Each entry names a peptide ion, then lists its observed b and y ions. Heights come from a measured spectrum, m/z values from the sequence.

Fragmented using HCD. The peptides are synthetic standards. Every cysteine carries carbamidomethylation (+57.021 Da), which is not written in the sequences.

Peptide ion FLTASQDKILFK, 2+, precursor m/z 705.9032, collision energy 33
147.113 = 58 "y1"; 261.160 = 2 "b2"; 294.181 = 100 "y2"; 407.265 = 4 "y3"
446.232 = 3 "b8^2"; 502.774 = 6 "b9^2"; 763.471 = 2 "y6"; 891.457 = 25 "b8"
1004.541 = 77 "b9"; 1117.625 = 84 "b10"; 1264.694 = 37 "b11"

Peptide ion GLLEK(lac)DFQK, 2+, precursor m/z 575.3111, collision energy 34
147.113 = 100 "y1"; 171.113 = 57 "b2"; 275.171 = 16 "y2"; 284.197 = 15 "b3"
422.240 = 17 "y3"; 537.267 = 34 "y4"; 737.383 = 71 "y5"; 866.425 = 60 "y6"
979.509 = 67 "y7"

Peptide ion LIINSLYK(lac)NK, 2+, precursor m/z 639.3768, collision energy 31
147.113 = 12 "y1"; 227.175 = 100 "b2"; 261.156 = 15 "y2"; 340.259 = 6 "b3"
454.302 = 1 "b4"; 461.272 = 29 "y3"; 469.751 = 1 "y7^2"; 526.293 = 1 "y8^2"
541.334 = 2 "b5"; 582.835 = 2 "y9^2"; 624.335 = 30 "y4"; 654.419 = 1 "b6"
737.419 = 14 "y5"; 824.451 = 24 "y6"; 938.494 = 59 "y7"; 1051.578 = 55 "y8"

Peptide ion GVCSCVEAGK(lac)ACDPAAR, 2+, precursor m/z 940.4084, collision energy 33
175.119 = 24 "y1"; 246.156 = 3 "y2"; 317.128 = 3 "b3"; 414.246 = 100 "y4"
529.273 = 4 "y5"; 1017.478 = 8 "y9"

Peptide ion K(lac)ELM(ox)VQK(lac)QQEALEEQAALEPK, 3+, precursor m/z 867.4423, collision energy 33
147.113 = 42 "y1"; 187.108 = 12 "y3^2"; 244.166 = 100 "y2"; 330.166 = 33 "b2"
373.208 = 18 "y3"; 443.250 = 31 "b3"; 509.268 = 30 "b7^2"; 557.329 = 19 "y5"
590.285 = 26 "b4"; 628.366 = 16 "y6"; 689.354 = 31 "b5"; 756.425 = 19 "y7"
817.412 = 34 "b6"; 858.430 = 20 "b13^2"; 885.468 = 24 "y8"; 1014.510 = 39 "y9"
1017.529 = 29 "b7"; 1079.538 = 34 "y18^2"; 1127.594 = 49 "y10"; 1145.587 = 14 "b8"
1198.631 = 31 "y11"; 1473.725 = 24 "b11"

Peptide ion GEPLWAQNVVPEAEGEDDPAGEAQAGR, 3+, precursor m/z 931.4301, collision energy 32
175.119 = 24 "y1"; 187.071 = 5 "b2"; 232.140 = 14 "y2"; 284.124 = 8 "b3"
303.178 = 27 "y3"; 316.162 = 10 "y6^2"; 380.191 = 7 "y8^2"; 428.717 = 16 "y9^2"
431.236 = 11 "y4"; 486.231 = 9 "y10^2"; 502.273 = 20 "y5"; 583.287 = 44 "b5"
608.265 = 12 "y12^2"; 631.316 = 3 "y6"; 654.325 = 10 "b6"; 688.337 = 34 "y7"
759.374 = 17 "y8"; 782.383 = 15 "b7"; 849.864 = 77 "y17^2"; 856.427 = 100 "y9"
896.426 = 2 "b8"; 899.398 = 22 "y18^2"; 971.454 = 20 "y10"; 995.495 = 11 "b9"
1086.481 = 19 "y11"; 1094.563 = 14 "b10"; 1105.501 = 2 "y22^2"; 1272.545 = 22 "y13"
1303.609 = 1 "y25^2"; 1320.658 = 2 "b12"; 1401.588 = 10 "y14"; 1601.667 = 2 "y16"
1698.720 = 2 "y17"

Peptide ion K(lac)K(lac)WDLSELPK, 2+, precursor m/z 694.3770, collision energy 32
147.113 = 20 "y1"; 244.166 = 100 "y2"; 357.250 = 17 "y3"; 401.239 = 47 "b2"
408.219 = 1 "b5^2"; 451.735 = 1 "b6^2"; 486.292 = 5 "y4"; 516.256 = 1 "b7^2"
572.798 = 8 "b8^2"; 573.324 = 13 "y5"; 587.319 = 8 "b3"; 594.319 = 2 "y9^2"
686.408 = 16 "y6"; 702.346 = 9 "b4"; 801.435 = 15 "y7"; 815.430 = 6 "b5"
902.462 = 1 "b6"; 987.515 = 58 "y8"; 1031.504 = 6 "b7"; 1144.589 = 4 "b8"
1187.631 = 10 "y9"